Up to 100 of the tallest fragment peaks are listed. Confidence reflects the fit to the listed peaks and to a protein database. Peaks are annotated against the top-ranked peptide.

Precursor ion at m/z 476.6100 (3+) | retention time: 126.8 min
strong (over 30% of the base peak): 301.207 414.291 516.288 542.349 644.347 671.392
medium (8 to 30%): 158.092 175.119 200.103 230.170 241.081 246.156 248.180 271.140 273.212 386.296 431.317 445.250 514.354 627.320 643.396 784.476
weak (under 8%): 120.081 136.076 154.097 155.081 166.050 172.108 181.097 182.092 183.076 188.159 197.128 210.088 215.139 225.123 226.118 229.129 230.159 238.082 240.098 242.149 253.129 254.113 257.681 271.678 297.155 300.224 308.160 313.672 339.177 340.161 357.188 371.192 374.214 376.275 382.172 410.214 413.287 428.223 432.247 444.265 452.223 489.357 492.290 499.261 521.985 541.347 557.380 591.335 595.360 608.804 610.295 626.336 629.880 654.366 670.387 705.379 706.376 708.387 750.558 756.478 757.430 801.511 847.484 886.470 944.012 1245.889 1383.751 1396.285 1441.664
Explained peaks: 175.119 y1 +R, 246.156 y2 +A, 374.214 y3 +Q, 445.250 y4 +A, 516.288 y5 +A, 644.347 y6 +Q, 757.430 y7 +L, 886.470 y8 +E, 301.207 b1 +(+229.16)-A, 414.291 b2 +L, 542.349 b3 +Q, 671.392 b4 +E, 784.476 b5 +L, 158.092 y1-17, 229.129 y2-17, 357.188 y3-17, 428.223 y4-17, 499.261 y5-17, 627.320 y6-17, 654.366 b4-17, 273.212 a1, 386.296 a2, 514.354 a3, 643.396 a4, 756.478 a5, 172.108 internal QA-28, 200.103 internal QA, 242.149 internal LQ, 271.140 internal QAA, 371.192 internal LQE, 230.170 cleaved tag
Sequence: (+229.16)-ALQELQAAQAR (very high)
Modified residues: a TMT 6/10/11-plex tag on the N-terminus; Theoretical neutral mass: 1426.8095 Da; Bonds covered: 10 of 10; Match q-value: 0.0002; From protein: KN motif and ankyrin repeat domain-containing protein 2 (KANK2, Q63ZY3); Position in protein: 299-309; Observed mass: 1426.808 Da; Residues whose order the peaks leave open: none

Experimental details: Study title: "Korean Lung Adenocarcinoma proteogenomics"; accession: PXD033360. The sample comes from Homo sapiens. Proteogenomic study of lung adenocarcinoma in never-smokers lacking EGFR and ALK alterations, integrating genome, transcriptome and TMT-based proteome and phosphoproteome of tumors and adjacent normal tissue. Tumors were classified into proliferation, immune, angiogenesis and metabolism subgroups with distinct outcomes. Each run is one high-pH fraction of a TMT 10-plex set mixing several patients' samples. The sample: material: lung tissue; clinical group: never-smoker lung adenocarcinoma without EGFR or ALK alteration; extract: tryptic peptides, high-pH reversed-phase fraction, global proteome; fraction: 17. Protease used: trypsin. MS/MS on Q Exactive, fragmentation by HCD.